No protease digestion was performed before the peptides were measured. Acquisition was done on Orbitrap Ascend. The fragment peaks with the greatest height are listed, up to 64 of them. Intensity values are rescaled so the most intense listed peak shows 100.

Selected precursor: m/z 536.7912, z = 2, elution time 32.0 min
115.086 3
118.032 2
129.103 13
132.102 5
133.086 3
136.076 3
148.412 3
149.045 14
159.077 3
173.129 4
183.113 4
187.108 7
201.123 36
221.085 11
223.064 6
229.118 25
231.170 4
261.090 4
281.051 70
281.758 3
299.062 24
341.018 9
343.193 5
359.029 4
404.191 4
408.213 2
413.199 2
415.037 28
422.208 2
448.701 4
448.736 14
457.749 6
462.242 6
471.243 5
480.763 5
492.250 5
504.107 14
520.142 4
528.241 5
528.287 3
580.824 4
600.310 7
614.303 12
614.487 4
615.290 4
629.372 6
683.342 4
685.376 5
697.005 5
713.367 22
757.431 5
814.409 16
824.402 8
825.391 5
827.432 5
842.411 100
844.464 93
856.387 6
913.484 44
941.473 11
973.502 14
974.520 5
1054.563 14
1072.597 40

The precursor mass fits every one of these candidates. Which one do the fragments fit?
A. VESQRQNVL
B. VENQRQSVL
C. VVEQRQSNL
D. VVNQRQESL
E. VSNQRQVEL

A. Compare the matched b and y ions: 11 for A, 8 for B, 5 for C, 4 for D and 6 for E.

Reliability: confident, 99%
Marked peaks:
  132.102 y1+
  231.170 y2+
  629.372 y5+
  757.431 y6+
  844.464 y7+
  973.502 y8+
  229.118 b2+
  600.310 b5+
  842.411 b7+
  941.473 b8+
  471.243 b8++
  827.432 y7-NH3+
  824.402 b7-H2O+
  825.391 b7-NH3+
  413.199 b7-NH3++
  462.242 b8-H2O++
  201.123 a2+
  913.484 a8+